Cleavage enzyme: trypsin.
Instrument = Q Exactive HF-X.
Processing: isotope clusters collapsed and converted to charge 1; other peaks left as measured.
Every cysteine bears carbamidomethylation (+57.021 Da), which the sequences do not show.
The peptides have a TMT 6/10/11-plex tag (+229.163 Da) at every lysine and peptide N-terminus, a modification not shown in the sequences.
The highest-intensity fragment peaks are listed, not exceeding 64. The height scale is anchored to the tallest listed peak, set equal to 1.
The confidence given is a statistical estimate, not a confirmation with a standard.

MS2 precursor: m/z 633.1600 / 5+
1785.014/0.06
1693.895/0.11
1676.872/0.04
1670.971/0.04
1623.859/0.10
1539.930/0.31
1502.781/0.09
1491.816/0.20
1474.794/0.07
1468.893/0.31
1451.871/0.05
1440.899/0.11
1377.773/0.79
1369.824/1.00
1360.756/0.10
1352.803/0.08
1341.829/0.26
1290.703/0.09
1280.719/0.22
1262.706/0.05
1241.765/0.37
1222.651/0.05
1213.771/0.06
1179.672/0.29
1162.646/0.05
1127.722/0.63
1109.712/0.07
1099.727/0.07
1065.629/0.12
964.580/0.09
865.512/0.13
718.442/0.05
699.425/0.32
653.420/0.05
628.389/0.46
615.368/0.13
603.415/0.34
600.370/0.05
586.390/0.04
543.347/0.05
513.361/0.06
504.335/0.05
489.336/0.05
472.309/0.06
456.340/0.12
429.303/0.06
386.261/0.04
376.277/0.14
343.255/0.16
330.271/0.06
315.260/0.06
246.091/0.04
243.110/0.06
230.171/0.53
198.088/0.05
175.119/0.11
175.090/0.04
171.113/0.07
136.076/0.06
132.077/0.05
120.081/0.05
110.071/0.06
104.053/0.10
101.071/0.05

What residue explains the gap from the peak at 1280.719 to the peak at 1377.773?
The match is proline (P): gap 97.054, residue mass 97.053.

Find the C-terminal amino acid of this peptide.
Arginine (R).

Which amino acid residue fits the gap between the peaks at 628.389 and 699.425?
Difference 71.036, in line with alanine (A) (residue mass 71.037).

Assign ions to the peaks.
101.071 = Q immonium | 104.053 = M immonium | 120.081 = F immonium | 171.113 = internal IG | 175.119 = y1+ | 230.171 = whole tag | 243.110 = internal NQ | 246.091 = internal MN | 315.260 = a1+ | 343.255 = b1+ | 429.303 = internal AK | 456.340 = b2+ | 472.309 = internal KN | 513.361 = b3+ | 543.347 = internal AKN | 586.390 = y3-NH3+ | 600.370 = internal KNQ | 603.415 = y3+ | 615.368 = internal DAAK | 628.389 = b4+ | 699.425 = b5+ | 718.442 = y4+ | 865.512 = y5+ | 964.580 = y6+ | 1065.629 = y7+ | 1099.727 = a7+ | 1109.712 = b7-H2O+ | 1127.722 = b7+ | 1162.646 = y8-NH3+ | 1179.672 = y8+ | 1213.771 = a8+ | 1241.765 = b8+ | 1262.706 = y9-H2O+ | 1280.719 = y9+ | 1341.829 = a9+ | 1352.803 = b9-NH3+ | 1360.756 = y10-NH3+ | 1369.824 = b9+ | 1377.773 = y10+ | 1440.899 = a10+ | 1451.871 = b10-NH3+ | 1468.893 = b10+ | 1474.794 = y11-NH3+ | 1491.816 = y11+ | 1539.930 = b11+ | 1670.971 = b12+ | 1676.872 = y13-NH3+ | 1693.895 = y13+ | 1785.014 = b13+

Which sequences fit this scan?
LIGDAAKNQVAMNPTNTVFDAKR, almost certain

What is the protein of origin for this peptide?
Heat shock cognate 71 kDa protein (HSPA8, P11142), residues 50 to 72.

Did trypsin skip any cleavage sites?
No cut occurred after K7 and K22, so the count is 2.

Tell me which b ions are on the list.
b1, b2, b3, b4, b5, b7, b8, b9, b10, b11, b12 and b13.